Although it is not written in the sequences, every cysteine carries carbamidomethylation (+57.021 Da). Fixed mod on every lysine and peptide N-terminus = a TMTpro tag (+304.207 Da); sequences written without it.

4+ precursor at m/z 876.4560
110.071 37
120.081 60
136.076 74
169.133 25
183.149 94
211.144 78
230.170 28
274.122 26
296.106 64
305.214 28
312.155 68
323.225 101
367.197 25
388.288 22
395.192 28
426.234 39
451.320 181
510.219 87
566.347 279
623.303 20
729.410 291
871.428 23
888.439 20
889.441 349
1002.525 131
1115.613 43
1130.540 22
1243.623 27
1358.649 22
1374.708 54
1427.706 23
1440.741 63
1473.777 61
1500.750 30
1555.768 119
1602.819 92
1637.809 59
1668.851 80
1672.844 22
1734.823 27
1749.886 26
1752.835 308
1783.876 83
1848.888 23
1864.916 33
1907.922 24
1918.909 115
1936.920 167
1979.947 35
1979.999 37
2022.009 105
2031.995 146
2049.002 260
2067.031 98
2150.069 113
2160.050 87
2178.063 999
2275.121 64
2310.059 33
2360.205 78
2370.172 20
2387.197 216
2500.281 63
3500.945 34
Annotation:
451.320 → y1 +K
566.347 → y2 +D
729.410 → y3 +Y
889.441 → y4 +C
1002.525 → y5 +I
1115.613 → y6 +L
1500.750 → b12
1637.809 → b13 +H
1752.835 → b14 +D
1936.920 → b16 +PS
2178.063 → b18 +LQ
2275.121 → b19 +P
871.428 → y4-H2O
1734.823 → b14-H2O
1918.909 → b16-H2O
2031.995 → b17-H2O
2160.050 → b18-H2O
2370.172 → b20-H2O
2150.069 → a18
183.149 → internal PL-CO
211.144 → internal PL
274.122 → internal IC
312.155 → internal PVD
426.234 → internal PSLQ
110.071 → immonium H
136.076 → immonium Y
305.214 → intact tag
Possible peptides:
- QSPVDIDTGTAQ[-17.0265]HDPSLQPLLICYDK: speculative, 35%
- Q[-17.0265]SPVDIDTGTAQHDPSLQPLLICYDK: speculative, 30%
- something else: speculative, 35%
The peaks do not settle the modification site.
Precursor neutral mass: 3501.795 Da

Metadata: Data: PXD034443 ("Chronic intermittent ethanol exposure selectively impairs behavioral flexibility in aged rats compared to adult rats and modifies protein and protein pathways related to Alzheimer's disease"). Source species: Rattus norvegicus. Conditions of this sample: material: hippocampus; time: young adult (8 weeks old at start); tmt mix: ethanol gavage and water gavage rats; fraction: 23. The sample was digested using trypsin. Analysis was carried out on Q Exactive HF.